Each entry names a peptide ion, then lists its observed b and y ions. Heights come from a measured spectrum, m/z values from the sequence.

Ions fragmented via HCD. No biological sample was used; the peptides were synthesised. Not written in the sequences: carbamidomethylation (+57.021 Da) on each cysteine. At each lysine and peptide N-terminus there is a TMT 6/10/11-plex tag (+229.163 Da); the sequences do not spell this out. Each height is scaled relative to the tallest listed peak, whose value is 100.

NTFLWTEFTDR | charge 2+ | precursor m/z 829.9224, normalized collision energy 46
175.119	100	y1
290.146	12	y2
344.213	51	b1
391.194	6	y3
445.261	53	b2
538.262	16	y4
592.329	53	b3
667.305	4	y5
705.413	33	b4
768.352	4	y6
891.493	4	b5
954.432	3	y7
992.540	2	b6
1067.516	2	y8
1214.584	1	y9

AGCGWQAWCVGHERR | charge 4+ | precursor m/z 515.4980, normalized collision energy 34
175.119	24	y1
301.207	4	b1
327.675	5	y5++
331.220	14	y2
358.229	7	b2
377.209	7	y6++
457.225	23	y7++
460.263	2	y3
518.259	27	b3
550.264	43	y8++
575.281	99	b4
585.783	100	y9++
597.322	2	y4
649.812	66	y10++
654.343	3	y5
742.852	3	y11++
753.411	2	y6
761.360	17	b5
771.363	3	y12++
889.419	2	b6

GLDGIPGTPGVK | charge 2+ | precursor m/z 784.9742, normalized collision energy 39
287.192	17	b1
376.276	57	y1
400.276	15	b2
442.774	1	y7++
515.303	85	b3
532.366	7	y3
572.324	91	b4
629.418	100	y4
685.408	68	b5
730.466	9	y5
782.461	3	b6
787.488	7	y6
839.482	6	b7
884.540	78	y7
940.530	10	b8
997.624	2	y8
1054.646	8	y9
1094.604	2	b10
1169.673	2	y10
1193.673	2	b11

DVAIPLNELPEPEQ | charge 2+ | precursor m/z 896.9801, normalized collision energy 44
147.076	19	y1
276.119	7	y2
345.197	28	b1
373.172	32	y3
444.266	37	b2
515.303	100	b3
599.267	2	y5
628.387	44	b4
725.440	2	b5
838.524	3	b6
952.567	2	b7
1081.609	1	b8

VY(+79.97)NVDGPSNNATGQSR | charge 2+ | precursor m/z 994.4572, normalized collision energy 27
175.119	6	y1
262.151	5	y2
329.239	10	b1
447.231	7	y4
548.279	6	y5
572.268	3	b2
619.316	4	y6
686.311	5	b3
733.359	3	y7
785.380	8	b4
847.402	4	y8
900.407	100	b5
957.428	5	b6
1031.486	5	y10
1088.508	88	y11
1203.535	8	y12
1416.646	3	y14
1440.636	2	b11
1659.676	4	y15

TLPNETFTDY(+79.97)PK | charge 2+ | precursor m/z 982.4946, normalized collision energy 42
331.218	100	b1
376.276	27	y1
444.302	45	b2
473.328	61	y2
655.398	5	b4
716.358	12	y3
784.440	7	b5
831.385	3	y4
885.488	3	b6
932.433	4	y5
1032.556	1	b7
1079.501	1	y6
1248.631	3	b9

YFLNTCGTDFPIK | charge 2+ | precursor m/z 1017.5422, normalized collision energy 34
376.276	90	y1
393.234	54	b1
540.302	56	b2
586.413	99	y3
653.386	42	b3
733.481	100	y4
767.429	32	b4
848.508	11	y5
868.477	17	b5
949.556	6	y6
1006.577	17	y7
1028.507	10	b6
1166.608	18	y8
1186.576	9	b8
1267.655	11	y9
1301.603	67	b9
1381.698	17	y10
1448.672	17	b10
1494.782	7	y11
1658.809	6	b12

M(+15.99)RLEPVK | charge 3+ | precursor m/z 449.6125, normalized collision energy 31
267.157	7	b2++
286.702	32	y3++
323.699	2	b3++
376.276	30	y1
388.220	43	b4++
475.344	14	y2
485.816	13	y6++
572.397	100	y3
701.440	4	y4
775.433	1	b4
814.524	4	y5

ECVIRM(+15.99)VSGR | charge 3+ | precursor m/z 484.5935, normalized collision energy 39
175.119	54	y1
232.140	14	y2
283.142	2	y5++
319.172	39	y3
359.213	27	b1
418.241	45	y4
444.252	61	b5++
517.770	5	b6++
519.243	86	b2
547.284	3	y9++
565.276	6	y5
610.820	4	b8++
618.312	100	b3
639.331	5	b9++
731.396	20	b4

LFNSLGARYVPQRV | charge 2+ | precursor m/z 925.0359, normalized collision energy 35
343.254	53	b1
490.323	27	b2
499.299	40	y4
544.824	7	b8++
598.367	7	y5
604.366	20	b3
623.357	13	y11++
626.356	7	b9++
675.890	13	b10++
691.398	13	b4
761.430	20	y6
788.446	20	b12++
804.482	20	b5
861.503	13	b6
866.496	100	b13++
917.532	13	y7
932.540	7	b7
1088.641	7	b8
1350.773	13	b10
1575.885	7	b12

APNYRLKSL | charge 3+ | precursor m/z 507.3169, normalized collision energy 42
132.102	5	y1
219.134	8	y2
301.207	100	b1
398.260	4	b2
416.237	14	b5++
423.292	2	y5++
472.779	1	b6++
504.824	4	y6++
512.303	57	b3
561.845	2	y7++
576.392	32	y3
610.372	35	y8++
675.366	12	b4
689.476	23	y4
944.552	3	b6
1219.736	2	y8

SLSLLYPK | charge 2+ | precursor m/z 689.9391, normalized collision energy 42
317.202	33	b1
376.276	21	y1
430.286	17	b2
473.328	100	y2
517.318	44	b3
630.402	51	b4
636.392	22	y3
743.486	49	b5
749.476	7	y4
862.560	3	y5
906.550	16	b6
949.592	3	y6
1062.676	1	y7